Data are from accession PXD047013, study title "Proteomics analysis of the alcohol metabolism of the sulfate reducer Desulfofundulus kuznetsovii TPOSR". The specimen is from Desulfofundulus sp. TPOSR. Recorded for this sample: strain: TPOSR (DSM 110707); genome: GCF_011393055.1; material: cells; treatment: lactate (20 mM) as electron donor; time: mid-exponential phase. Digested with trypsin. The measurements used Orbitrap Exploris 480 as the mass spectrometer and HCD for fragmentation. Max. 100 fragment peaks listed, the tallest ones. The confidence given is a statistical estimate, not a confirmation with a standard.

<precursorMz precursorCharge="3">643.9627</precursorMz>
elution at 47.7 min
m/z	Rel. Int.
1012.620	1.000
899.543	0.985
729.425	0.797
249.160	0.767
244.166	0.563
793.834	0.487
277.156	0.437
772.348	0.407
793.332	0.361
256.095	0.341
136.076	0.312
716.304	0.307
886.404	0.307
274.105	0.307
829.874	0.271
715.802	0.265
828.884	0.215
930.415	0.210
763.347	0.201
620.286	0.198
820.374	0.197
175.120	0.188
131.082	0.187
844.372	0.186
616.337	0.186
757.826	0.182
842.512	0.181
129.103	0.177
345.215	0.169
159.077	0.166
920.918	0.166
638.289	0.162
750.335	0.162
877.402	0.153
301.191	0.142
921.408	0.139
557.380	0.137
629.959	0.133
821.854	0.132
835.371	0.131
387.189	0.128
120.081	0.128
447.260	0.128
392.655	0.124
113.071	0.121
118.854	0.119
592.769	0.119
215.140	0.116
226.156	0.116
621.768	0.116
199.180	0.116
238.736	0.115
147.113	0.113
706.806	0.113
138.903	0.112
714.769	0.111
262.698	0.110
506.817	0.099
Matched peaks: 147.113 [y_1] | 244.166 [y_2] | 345.215 [y_3] | 616.337 [y_6] | 729.425 [y_7] | 715.802 [y_13^2] | 772.348 [y_14^2] | 828.884 [y_15^2] | 886.404 [y_16^2] | 620.286 [y_17^3] | 159.077 [b_2] | 274.105 [b_3] | 387.189 [b_4] | 129.103 [y_1-18] | 226.156 [y_2-18] | 706.806 [y_13-18^2] | 763.347 [y_14-18^2] | 820.374 [y_15-17^2] | 877.402 [y_16-18^2] | 920.918 [y_17-18^2] | 921.408 [y_17-17^2] | 256.095 [b_3-18] | 131.082 [a_2] | 638.289 [parent-17^3] | 716.304 [y_13^2 iso1]
Proposed sequence: ASDLLMDMANTLGVDTPK with a calcium ion in place of two protons (+37.947 Da); the site is not settled 90%
From protein: Carbon monoxide dehydrogenase (SAMN02745219_00985, A0A1M6DNM0); Residues: 553-570; Neutral mass: 1928.866 Da